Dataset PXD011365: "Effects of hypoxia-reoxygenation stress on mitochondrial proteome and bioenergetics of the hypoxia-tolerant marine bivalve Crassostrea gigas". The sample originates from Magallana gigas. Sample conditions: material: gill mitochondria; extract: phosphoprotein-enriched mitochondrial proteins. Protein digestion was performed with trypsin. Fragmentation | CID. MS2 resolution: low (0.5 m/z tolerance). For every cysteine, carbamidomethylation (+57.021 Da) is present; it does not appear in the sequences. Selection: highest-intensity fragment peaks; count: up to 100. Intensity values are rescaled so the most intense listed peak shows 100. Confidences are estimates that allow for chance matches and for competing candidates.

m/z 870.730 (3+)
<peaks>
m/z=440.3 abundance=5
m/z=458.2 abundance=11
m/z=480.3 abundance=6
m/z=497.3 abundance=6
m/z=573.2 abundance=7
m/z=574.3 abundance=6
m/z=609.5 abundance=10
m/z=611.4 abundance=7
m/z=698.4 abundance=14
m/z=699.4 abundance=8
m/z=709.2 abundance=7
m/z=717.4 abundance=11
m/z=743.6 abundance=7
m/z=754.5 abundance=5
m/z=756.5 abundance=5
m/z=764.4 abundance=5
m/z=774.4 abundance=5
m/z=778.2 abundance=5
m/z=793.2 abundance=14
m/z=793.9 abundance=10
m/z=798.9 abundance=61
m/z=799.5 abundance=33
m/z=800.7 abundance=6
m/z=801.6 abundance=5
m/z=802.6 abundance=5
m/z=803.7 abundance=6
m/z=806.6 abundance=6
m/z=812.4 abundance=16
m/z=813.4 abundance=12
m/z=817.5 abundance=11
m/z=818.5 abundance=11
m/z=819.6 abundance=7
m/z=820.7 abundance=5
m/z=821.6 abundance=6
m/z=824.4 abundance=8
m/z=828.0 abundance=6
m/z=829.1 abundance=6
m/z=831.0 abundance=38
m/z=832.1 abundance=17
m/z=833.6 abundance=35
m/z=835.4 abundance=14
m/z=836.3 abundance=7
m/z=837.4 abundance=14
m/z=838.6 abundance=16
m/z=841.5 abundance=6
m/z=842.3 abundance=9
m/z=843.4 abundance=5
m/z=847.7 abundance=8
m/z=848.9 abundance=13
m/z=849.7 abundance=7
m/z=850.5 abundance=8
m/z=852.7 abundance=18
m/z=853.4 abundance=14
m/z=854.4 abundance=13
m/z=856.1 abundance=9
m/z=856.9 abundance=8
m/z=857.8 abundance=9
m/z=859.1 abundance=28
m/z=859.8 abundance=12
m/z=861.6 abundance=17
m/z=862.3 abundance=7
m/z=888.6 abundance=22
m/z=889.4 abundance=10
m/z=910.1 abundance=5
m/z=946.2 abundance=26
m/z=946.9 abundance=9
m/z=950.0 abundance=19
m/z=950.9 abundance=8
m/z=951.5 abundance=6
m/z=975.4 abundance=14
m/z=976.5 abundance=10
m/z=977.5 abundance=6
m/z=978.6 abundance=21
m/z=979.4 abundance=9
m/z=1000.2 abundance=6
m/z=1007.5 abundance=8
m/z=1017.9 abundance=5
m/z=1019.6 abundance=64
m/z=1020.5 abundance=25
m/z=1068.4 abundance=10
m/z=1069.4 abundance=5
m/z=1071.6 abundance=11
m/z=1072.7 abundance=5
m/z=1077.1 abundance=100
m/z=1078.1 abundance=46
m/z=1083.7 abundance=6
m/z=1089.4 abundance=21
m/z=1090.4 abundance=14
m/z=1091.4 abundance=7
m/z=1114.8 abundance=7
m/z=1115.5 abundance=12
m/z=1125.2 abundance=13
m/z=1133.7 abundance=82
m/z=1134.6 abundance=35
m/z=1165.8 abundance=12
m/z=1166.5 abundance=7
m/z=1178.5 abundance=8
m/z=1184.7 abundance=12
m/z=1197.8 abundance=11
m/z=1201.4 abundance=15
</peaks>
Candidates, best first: {"TDKLDFDDLNSEKNYNSMAAYR": "99%"}
PTMs: none; Chemical formula: C111H168N30O41S; Monoisotopic mass: 2609.1704 Da; Cleavages seen: 16 of 21; Protein match: Retinol dehydrogenase 13 (A0A8W8I872); Precursor neutral mass: 2609.168 Da; Stretches of unproven order: T1-D2, S11-E12, A19-R22
Annotation:
- 458.2: b(4)+
- 480.3: y(4)+
- 573.2: b(5)+
- 609.5: y(10)++
- 611.4: y(5)+
- 698.4: y(6)+
- 699.4: y(6)+ isotope
- 717.4: y(12)++
- 774.4: y(13)++
- 798.9: y(20)+++
- 812.4: y(7)+
- 818.5: b(14)++
- 831.0: y(14)++
- 835.4: b(7)+
- 836.3: b(7)+ isotope
- 888.6: y(15)++
- 946.2: y(16)++
- 975.4: y(8)+
- 976.5: y(8)+ isotope
- 1019.6: y(17)++
- 1077.1: y(18)++
- 1089.4: y(9)+
- 1090.4: y(9)+ isotope
- 1133.7: y(19)++
- 1197.8: y(20)++